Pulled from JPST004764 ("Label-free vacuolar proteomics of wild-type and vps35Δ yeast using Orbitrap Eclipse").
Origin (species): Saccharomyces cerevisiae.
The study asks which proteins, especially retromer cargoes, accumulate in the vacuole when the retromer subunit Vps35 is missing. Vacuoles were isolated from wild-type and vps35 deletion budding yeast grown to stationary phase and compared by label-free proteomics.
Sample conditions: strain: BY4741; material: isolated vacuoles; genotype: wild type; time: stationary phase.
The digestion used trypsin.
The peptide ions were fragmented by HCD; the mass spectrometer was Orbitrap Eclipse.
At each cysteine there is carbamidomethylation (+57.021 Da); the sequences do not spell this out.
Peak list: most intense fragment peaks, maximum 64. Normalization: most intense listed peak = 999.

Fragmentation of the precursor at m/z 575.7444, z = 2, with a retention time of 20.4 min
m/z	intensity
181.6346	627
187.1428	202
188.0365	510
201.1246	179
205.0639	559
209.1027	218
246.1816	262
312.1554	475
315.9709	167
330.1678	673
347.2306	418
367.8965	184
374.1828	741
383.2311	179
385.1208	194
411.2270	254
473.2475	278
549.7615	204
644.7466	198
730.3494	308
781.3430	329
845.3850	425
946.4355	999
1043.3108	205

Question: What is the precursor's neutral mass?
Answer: The m/z less the proton mass (1.00728), all multiplied by 2, is 1149.474 Da.

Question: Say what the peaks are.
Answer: 946.4355 [y8+], 374.1828 [y3+], 205.0639 [b2+], 845.3850 [y7+], 730.3494 [y6+], 473.2475 [y4+]

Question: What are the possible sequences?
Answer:
- GM(+15.99)TDEQVHAF (99%)

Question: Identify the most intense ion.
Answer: The peak at m/z 946.4355 is assigned to y8+, which represents the last 8 residues (TDEQVHAF), charge 1+.

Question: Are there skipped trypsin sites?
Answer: None.

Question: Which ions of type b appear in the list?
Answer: b2.